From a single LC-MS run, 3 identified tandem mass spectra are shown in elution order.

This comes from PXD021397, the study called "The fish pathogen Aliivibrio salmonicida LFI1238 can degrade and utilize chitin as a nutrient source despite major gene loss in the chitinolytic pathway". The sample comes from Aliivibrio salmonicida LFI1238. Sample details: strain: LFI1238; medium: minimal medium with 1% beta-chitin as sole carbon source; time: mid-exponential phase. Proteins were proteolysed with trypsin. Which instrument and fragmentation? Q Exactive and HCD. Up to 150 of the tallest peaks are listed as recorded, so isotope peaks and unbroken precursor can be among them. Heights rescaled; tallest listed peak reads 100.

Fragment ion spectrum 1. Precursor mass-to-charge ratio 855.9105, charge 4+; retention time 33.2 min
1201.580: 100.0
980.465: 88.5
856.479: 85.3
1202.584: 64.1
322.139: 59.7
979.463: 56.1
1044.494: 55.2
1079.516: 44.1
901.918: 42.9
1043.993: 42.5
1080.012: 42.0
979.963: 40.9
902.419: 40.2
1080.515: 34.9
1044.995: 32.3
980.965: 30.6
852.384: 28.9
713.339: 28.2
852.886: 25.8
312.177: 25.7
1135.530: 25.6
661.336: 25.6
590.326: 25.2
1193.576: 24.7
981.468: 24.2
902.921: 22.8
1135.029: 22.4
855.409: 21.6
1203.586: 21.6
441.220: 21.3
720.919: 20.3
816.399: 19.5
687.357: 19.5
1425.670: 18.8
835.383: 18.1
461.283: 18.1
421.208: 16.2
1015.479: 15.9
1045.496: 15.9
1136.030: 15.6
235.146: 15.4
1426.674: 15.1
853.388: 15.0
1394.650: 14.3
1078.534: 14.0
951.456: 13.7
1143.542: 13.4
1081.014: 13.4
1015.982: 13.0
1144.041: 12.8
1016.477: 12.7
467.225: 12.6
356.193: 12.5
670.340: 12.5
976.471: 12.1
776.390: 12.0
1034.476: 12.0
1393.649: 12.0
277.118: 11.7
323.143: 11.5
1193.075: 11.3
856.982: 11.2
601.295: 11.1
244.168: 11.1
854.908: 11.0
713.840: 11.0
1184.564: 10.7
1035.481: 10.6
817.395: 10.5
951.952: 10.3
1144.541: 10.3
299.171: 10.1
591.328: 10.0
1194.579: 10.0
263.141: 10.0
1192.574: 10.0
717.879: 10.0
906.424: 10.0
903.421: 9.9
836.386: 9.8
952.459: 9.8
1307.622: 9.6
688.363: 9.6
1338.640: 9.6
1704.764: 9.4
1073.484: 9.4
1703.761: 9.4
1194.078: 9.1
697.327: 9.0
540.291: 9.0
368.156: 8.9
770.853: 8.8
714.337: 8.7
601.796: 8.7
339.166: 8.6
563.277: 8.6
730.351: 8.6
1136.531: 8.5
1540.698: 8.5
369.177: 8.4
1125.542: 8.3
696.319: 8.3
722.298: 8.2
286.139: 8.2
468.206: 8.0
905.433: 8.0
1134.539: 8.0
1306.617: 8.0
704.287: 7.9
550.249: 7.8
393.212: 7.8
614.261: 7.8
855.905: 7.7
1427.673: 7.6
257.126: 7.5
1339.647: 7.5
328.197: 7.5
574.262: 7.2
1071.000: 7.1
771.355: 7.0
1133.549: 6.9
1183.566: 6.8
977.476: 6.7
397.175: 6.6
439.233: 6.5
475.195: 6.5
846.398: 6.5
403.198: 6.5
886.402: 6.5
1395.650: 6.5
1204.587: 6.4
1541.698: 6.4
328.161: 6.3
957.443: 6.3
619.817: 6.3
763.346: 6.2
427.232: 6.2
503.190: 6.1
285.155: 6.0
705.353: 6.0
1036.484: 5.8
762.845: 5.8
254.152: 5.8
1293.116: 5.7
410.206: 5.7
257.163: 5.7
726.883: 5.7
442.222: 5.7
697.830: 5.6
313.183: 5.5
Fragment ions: 461.28: y4 | 590.33: y5 | 705.35: y6 | 776.39: y7 | 905.43: y8 | 976.47: y9 | 1201.58: y11 | 601.30: y11 2+ | 1338.64: y12 | 1425.67: y13 | 713.34: y13 2+ | 1540.70: y14 | 770.85: y14 2+ | 1703.76: y15 | 852.38: y15 2+ | 901.92: y16 2+ | 951.46: y17 2+ | 1015.48: y19 2+ | 1043.99: y20 2+ | 1079.52: y21 2+ | 1143.54: y22 2+ | 322.14: b3 | 421.21: b4 | 550.25: b5 | 722.30: b7 | 835.38: b8 | 906.42: b9 | 1034.48: b10 | 1133.55: b11 | 1183.57: y11-H2O | 1184.56: y11-NH3 | 1071.00: y21-NH3 2+ | 1134.54: y22-H2O 2+ | 1135.03: y22-NH3 2+ | 403.20: b4-H2O | 704.29: b7-H2O | 393.21: a4 | 855.41: precursor 4+ | 235.15: int. YV-CO | 257.13: int. QAG | 263.14: int. YV | 285.16: int. GAGV | 286.14: int. DGI | 299.17: int. AQV | 328.16: int. QAGA | 356.19: int. QVQ | 427.23: int. AQVQ | 503.19: int. YDSH | 323.14: b3 13C | 591.33: y5 13C | 601.80: y11 2+ 13C | 713.84: y13 2+ 13C | 714.34: y13 2+ 13C2 | 771.36: y14 2+ 13C | 836.39: b8 13C | 852.89: y15 2+ 13C | 853.39: y15 2+ 13C2 | 902.42: y16 2+ 13C | 902.92: y16 2+ 13C2 | 903.42: y16 2+ 13C3 | 951.95: y17 2+ 13C | 952.46: y17 2+ 13C2 | 977.48: y9 13C | 1015.98: y19 2+ 13C | 1016.48: y19 2+ 13C2 | 1035.48: b10 13C | 1036.48: b10 13C2 | 1044.49: y20 2+ 13C | 1045.00: y20 2+ 13C2 | 1045.50: y20 2+ 13C3 | 1080.01: y21 2+ 13C | 1080.52: y21 2+ 13C2 | 1081.01: y21 2+ 13C3 | 1135.53: y22-NH3 2+ 13C | 1136.03: y22-NH3 2+ 13C2 | 1136.53: y22-NH3 2+ 13C3 | 1144.04: y22 2+ 13C | 1144.54: y22 2+ 13C2 | 1202.58: y11 13C | 1203.59: y11 13C2 | 1204.59: y11 13C3 | 1339.65: y12 13C | 1426.67: y13 13C | 1427.67: y13 13C2 | 1541.70: y14 13C | 1704.76: y15 13C
Plausible peptides:
* SAYVEDGIAQVQAGAGVVYDSHPQAEADETRGK via the M+2 peak: 99%

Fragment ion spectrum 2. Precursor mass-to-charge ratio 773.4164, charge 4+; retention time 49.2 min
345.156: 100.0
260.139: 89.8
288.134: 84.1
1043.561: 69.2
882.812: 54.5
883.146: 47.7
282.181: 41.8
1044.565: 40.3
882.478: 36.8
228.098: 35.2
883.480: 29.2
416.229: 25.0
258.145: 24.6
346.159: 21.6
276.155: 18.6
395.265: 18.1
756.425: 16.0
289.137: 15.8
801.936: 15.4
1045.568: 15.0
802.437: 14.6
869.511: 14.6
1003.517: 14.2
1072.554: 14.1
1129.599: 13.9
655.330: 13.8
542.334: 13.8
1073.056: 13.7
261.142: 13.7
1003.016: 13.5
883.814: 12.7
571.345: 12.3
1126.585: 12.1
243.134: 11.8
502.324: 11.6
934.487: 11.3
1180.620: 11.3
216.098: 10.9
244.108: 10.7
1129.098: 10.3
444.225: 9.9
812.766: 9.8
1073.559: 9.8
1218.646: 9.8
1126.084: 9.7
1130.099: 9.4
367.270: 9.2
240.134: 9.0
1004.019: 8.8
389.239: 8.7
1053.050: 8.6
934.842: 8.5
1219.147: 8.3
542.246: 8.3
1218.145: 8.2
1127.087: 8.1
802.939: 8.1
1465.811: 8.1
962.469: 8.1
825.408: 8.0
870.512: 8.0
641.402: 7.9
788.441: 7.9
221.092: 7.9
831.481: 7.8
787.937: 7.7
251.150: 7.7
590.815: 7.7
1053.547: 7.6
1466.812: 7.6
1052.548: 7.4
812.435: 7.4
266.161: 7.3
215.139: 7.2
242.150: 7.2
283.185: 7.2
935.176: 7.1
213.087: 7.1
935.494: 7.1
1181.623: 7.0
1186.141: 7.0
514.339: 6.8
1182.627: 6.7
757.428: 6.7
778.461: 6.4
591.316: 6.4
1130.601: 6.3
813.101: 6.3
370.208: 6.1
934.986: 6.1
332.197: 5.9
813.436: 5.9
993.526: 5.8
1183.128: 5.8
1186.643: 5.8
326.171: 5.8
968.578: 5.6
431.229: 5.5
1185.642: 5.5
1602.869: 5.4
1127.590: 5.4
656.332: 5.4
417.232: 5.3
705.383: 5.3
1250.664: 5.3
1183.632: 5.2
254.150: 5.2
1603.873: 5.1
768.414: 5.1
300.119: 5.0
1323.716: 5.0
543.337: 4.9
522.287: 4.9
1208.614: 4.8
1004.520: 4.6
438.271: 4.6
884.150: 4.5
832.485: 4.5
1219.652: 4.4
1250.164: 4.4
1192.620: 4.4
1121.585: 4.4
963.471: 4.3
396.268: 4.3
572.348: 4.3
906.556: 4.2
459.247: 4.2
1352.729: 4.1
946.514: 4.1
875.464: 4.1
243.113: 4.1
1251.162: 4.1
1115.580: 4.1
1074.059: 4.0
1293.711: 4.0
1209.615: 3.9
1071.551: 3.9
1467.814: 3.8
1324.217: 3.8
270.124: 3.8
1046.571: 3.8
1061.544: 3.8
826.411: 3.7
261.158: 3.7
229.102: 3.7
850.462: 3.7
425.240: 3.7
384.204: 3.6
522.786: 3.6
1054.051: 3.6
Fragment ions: 276.16: y2 | 389.24: y3 | 502.32: y4 | 831.48: y7 | 946.51: y8 | 1043.56: y9 | 522.29: y9 2+ | 1180.62: y10 | 590.82: y10 2+ | 1293.71: y11 | 934.49: y16 2+ | 1003.02: y17 2+ | 1052.55: y18 2+ | 1126.08: y19 2+ | 1218.15: y21 2+ | 812.44: y21 3+ | 882.48: y23 3+ | 288.13: b2 | 345.16: b3 | 444.23: b4 | 258.15: y2-H2O | 270.12: b2-H2O | 260.14: a2 | 416.23: a4 | 768.41: precursor-H2O 4+ | 213.09: int. PD | 215.14: int. EL-CO | 243.13: int. EL | 244.11: int. WG | 251.15: int. LH | 254.15: int. GVP | 261.16: int. LF | 266.16: int. HK | 282.18: int. PIA | 300.12: int. PDS | 332.20: int. ALF | 384.20: int. FVH | 395.27: int. PIAL | 542.25: int. PDSLE | 542.33: int. PIALF | 641.40: int. PIALFV | 655.33: int. PDSLEL | 261.14: a2 13C | 283.19: int. PIA 13C | 289.14: b2 13C | 346.16: b3 13C | 396.27: int. PIAL 13C | 417.23: a4 13C | 522.79: y9 2+ 13C | 543.34: int. PIALF 13C | 591.32: y10 2+ 13C | 656.33: int. PDSLEL 13C | 812.77: y21 3+ 13C | 813.10: y21 3+ 13C2 | 813.44: y21 3+ 13C3 | 832.49: y7 13C | 882.81: y23 3+ 13C | 883.15: y23 3+ 13C2 | 883.48: y23 3+ 13C3 | 934.99: y16 2+ 13C | 935.49: y16 2+ 13C2 | 1003.52: y17 2+ 13C | 1004.02: y17 2+ 13C2 | 1004.52: y17 2+ 13C3 | 1044.57: y9 13C | 1045.57: y9 13C2 | 1046.57: y9 13C3 | 1053.05: y18 2+ 13C | 1053.55: y18 2+ 13C2 | 1054.05: y18 2+ 13C3 | 1126.59: y19 2+ 13C | 1127.09: y19 2+ 13C2 | 1127.59: y19 2+ 13C3 | 1181.62: y10 13C | 1182.63: y10 13C2 | 1183.63: y10 13C3 | 1218.65: y21 2+ 13C | 1219.15: y21 2+ 13C2 | 1219.65: y21 2+ 13C3
Plausible peptides:
* TWGVPIALFVHKETSELHPDSLELIEK via the M+2 peak: 99%

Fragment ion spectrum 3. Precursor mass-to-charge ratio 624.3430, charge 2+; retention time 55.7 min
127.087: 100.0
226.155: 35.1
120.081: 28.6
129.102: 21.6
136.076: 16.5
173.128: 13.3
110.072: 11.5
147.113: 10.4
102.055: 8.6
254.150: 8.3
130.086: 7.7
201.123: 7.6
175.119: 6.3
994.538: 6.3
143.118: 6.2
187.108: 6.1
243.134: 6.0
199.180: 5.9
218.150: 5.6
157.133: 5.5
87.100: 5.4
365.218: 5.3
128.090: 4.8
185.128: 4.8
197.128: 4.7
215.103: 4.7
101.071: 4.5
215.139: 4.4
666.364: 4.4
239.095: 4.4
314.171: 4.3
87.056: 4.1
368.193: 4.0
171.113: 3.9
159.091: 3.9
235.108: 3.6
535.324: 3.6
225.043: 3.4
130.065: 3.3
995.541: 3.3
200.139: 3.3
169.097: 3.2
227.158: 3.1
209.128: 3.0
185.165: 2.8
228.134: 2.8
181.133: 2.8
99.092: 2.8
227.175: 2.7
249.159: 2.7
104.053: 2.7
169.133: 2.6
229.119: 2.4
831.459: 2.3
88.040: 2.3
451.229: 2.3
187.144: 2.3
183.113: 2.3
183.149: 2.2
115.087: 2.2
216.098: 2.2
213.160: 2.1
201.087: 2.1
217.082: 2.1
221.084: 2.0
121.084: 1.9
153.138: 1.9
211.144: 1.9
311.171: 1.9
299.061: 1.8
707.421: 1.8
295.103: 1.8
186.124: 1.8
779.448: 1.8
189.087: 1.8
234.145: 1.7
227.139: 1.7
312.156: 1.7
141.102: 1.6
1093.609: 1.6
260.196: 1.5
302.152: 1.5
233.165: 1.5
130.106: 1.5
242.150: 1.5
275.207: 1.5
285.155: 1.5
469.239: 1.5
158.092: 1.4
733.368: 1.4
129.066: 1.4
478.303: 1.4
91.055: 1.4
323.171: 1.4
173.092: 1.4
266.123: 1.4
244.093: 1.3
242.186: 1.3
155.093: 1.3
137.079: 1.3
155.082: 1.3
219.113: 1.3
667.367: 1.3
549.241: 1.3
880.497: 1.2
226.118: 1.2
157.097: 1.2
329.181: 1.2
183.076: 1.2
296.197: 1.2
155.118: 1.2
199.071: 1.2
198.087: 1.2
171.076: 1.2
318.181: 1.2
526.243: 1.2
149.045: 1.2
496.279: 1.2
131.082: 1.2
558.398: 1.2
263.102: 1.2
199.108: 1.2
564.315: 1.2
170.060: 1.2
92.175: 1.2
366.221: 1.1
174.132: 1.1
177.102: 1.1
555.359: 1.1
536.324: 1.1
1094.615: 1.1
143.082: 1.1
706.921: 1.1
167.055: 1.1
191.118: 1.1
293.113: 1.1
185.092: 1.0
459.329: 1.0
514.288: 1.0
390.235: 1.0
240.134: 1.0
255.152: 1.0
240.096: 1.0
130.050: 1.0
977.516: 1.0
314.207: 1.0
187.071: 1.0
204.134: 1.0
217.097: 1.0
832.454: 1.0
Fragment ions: 147.11: y1 | 218.15: y2 | 365.22: y3 | 478.30: y4 | 535.32: y5 | 666.36: y6 | 779.45: y7 | 880.50: y8 | 994.54: y9 | 1093.61: y10 | 155.08: b1 | 254.15: b2 | 368.19: b3 | 469.24: b4 | 129.10: y1-H2O | 130.09: y1-NH3 | 200.14: y2-H2O | 201.12: y2-NH3 | 977.52: y9-NH3 | 451.23: b4-H2O | 564.32: b5-H2O | 127.09: a1 | 226.16: a2 | 143.12: int. GL-CO | 171.11: int. GL | 187.14: int. TI-CO | 191.12: int. FA-CO | 197.13: int. TI-H2O | 198.09: int. NT-H2O | 215.14: int. TI | 216.10: int. NT | 219.11: int. FA | 302.15: int. IMG | 311.17: int. NTI-H2O | 318.18: int. GLF | 329.18: int. NTI | 87.06: immonium N | 104.05: immonium M | 120.08: immonium F | 121.08: immonium F 13C | 128.09: a1 13C | 227.16: a2 13C | 255.15: b2 13C | 366.22: y3 13C | 536.32: y5 13C | 667.37: y6 13C | 995.54: y9 13C | 1094.62: y10 13C
Plausible peptides:
* [Carbamidomethyl]-PVNTIMGLFAK: 90%